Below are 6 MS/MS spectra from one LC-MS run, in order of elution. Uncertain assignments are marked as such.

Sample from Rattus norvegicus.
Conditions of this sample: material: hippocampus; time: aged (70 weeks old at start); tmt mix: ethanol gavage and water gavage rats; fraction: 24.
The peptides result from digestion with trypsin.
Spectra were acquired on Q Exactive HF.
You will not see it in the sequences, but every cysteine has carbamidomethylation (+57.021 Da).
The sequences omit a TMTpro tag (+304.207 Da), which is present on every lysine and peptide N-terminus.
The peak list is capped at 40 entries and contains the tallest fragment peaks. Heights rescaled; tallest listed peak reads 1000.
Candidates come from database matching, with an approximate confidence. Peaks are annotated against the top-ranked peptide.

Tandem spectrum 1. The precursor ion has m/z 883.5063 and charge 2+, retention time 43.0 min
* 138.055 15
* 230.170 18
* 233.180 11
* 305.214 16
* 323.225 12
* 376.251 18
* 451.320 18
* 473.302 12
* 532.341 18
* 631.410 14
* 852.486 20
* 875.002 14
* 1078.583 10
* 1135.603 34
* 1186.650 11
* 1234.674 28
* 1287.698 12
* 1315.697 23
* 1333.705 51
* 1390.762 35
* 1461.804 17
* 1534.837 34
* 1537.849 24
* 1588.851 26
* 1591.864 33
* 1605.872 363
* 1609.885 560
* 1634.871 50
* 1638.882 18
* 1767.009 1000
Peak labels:
y1 451.32
y6 1078.58
y7 1135.60
y8 1234.67
y10 1390.76
b1 376.25
b3 532.34
b4 631.41
b9 1186.65
b10 1315.70
a10 1287.70
cleaved tag 305.21
Suggested sequence: AGVVGPELHEK and a sodium ion in place of a proton (+21.982 Da), position not fixed by the fragments [40%]

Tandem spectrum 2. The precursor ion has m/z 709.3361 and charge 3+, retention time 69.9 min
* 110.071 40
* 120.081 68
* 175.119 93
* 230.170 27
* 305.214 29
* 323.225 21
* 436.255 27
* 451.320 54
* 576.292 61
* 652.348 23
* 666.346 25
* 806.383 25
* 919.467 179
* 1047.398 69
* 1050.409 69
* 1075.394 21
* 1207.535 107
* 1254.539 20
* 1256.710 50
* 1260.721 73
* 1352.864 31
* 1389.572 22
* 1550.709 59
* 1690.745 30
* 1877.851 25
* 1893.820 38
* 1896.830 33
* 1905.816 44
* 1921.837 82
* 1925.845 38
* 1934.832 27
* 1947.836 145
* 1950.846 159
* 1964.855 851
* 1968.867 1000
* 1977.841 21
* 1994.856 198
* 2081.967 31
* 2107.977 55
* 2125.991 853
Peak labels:
y1 175.12
y4 576.29
y6 806.38
y7 919.47
y15 1690.75
b1 436.26
b9 1207.54
b12 1550.71
y11-NH3 1254.54
precursor 2125.99
Imm-F 120.08
cleaved tag 305.21
Suggested sequence: MTNGFSGADLTEICQR, carrying a sodium ion in place of a proton (+21.982 Da) at an undetermined site [40%]

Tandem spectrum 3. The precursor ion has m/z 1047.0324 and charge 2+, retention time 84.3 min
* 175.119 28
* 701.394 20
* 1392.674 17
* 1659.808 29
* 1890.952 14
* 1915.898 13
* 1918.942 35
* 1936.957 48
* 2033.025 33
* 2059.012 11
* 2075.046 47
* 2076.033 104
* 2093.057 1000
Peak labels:
y1 175.12
y7 701.39
y15 1659.81
b9 1392.67
b15 1918.94
a15 1890.95
precursor 2093.06
Suggested sequence: EAFQNAYLELGGLGER with a sodium ion in place of a proton (+21.982 Da); the site is not settled [40%]

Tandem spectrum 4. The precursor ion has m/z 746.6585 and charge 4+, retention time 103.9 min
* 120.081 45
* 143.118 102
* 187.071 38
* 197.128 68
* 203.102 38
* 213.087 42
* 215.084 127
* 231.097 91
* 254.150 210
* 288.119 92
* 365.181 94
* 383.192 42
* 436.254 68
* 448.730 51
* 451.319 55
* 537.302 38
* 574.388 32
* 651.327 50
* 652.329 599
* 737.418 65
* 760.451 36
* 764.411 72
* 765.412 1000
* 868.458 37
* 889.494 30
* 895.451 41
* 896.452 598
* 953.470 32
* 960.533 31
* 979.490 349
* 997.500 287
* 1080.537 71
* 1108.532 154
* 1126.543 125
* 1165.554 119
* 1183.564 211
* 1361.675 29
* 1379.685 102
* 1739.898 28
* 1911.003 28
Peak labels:
y1 451.32
y13 1911.00
b3 574.39
b5 760.45
b6 889.49
b7 960.53
b14 1739.90
Imm-F 120.08
Suggested sequence: AVVGEEALTSDDLLYLEFLQK with a sodium ion in place of a proton (+21.982 Da) (unlocalised) [40%]

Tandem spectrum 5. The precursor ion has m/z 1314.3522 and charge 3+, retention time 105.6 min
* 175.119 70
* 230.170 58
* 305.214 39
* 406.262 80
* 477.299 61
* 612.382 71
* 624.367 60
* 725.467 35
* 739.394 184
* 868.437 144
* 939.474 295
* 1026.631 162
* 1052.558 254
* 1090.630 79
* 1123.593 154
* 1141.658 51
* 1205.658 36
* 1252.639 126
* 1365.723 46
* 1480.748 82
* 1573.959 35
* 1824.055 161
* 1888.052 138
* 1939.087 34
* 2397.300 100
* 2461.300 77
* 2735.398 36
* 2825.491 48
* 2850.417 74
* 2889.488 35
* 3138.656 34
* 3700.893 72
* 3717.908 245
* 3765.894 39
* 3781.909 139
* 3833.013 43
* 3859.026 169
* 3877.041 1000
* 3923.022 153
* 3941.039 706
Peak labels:
y1 175.12
y9 1090.63
y10 1205.66
y13 1888.05
b1 406.26
b2 477.30
b3 624.37
b4 739.39
b5 868.44
b6 939.47
b7 1052.56
b8 1123.59
b9 1252.64
b10 1365.72
b11 1480.75
b19 2735.40
b20 2850.42
y5-CH4SO 612.38
y6-CH4SO 725.47
y9-CH4SO 1026.63
y10-CH4SO 1141.66
y11-CH4SO 1573.96
y13-CH4SO 1824.06
y14-CH4SO 1939.09
cleaved tag 305.21
Suggested sequence: TAFDEAIAELDTLNEDSYKDSTLIM[Oxidation]QLLR selected as M+1 [98%]
Calculated monoisotopic mass: 3939.0320 Da
Matched intensity: 46%
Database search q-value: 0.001

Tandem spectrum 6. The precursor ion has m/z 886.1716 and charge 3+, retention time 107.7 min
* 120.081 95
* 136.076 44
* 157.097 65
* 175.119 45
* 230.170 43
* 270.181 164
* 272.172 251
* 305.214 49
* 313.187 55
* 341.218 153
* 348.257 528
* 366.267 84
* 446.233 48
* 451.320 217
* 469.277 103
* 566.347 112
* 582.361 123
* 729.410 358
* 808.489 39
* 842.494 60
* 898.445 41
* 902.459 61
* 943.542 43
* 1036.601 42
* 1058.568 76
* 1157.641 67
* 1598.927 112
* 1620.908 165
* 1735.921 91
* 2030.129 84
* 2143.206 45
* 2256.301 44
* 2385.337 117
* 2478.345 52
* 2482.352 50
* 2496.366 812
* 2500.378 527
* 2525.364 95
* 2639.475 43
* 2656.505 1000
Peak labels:
y1 175.12
y2 272.17
y14 1598.93
y15 1735.92
b4 808.49
b15 2030.13
b16 2143.21
b17 2256.30
b18 2385.34
precursor 2656.51
Imm-Y 136.08
cleaved tag 305.21
Suggested sequence: YQVLLDGLVLQGLYQLLEPR with a sodium ion in place of a proton (+21.982 Da); the site is not settled [40%]